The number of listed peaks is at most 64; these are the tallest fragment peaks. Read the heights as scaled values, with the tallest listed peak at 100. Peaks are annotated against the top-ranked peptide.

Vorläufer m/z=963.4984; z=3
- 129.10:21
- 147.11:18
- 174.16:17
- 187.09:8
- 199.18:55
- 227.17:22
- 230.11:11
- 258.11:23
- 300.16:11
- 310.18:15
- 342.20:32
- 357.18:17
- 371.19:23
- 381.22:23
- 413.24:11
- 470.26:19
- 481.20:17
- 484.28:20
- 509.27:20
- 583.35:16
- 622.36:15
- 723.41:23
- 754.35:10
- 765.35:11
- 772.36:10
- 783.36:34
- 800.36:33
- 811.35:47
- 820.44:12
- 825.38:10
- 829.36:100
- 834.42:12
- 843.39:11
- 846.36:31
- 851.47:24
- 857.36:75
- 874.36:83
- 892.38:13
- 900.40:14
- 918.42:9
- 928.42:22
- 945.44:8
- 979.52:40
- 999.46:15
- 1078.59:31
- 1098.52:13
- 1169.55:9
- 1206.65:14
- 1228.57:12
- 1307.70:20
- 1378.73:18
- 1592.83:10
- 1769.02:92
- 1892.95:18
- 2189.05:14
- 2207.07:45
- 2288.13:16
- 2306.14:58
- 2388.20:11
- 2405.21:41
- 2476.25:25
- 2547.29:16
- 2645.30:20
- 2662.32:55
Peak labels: 147.11 is y1 | 310.18 is y2 | 381.22 is y3 | 509.27 is y4 | 622.36 is y5 | 723.41 is y6 | 851.47 is y7 | 979.52 is y8 | 1078.59 is y9 | 1206.65 is y10 | 1307.70 is y11 | 1378.73 is y12 | 1592.83 is y14 | 1892.95 is y16 | 2207.07 is y19 | 2306.14 is y20 | 2405.21 is y21 | 2476.25 is y22 | 2547.29 is y23 | 2662.32 is y24 | 227.17 is b2 | 342.20 is b3 | 413.24 is b4 | 484.28 is b5 | 583.35 is b6 | 2189.05 is y19-18 | 2288.13 is y20-18 | 2388.20 is y21-17 | 2645.30 is y24-17 | 199.18 is a2 | 230.11 is internal-TQ | 258.11 is internal-QE | 300.16 is internal-LDA | 357.18 is internal-DAAV | 371.19 is internal-LDAA
Best match: LLDAAVVGQEHYDVATQVQQTLQAYK, 0.99
Modified residues: none
Molecular formula: C128H202N34O42
Precursor mass error: +0.6 ppm
Explained intensity: 52%
Precursor neutral mass: 2887.473 Da
Stretches of unproven order: G8-E10, H11-Y12, D13-V14

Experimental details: The proteins underwent trypsin digestion.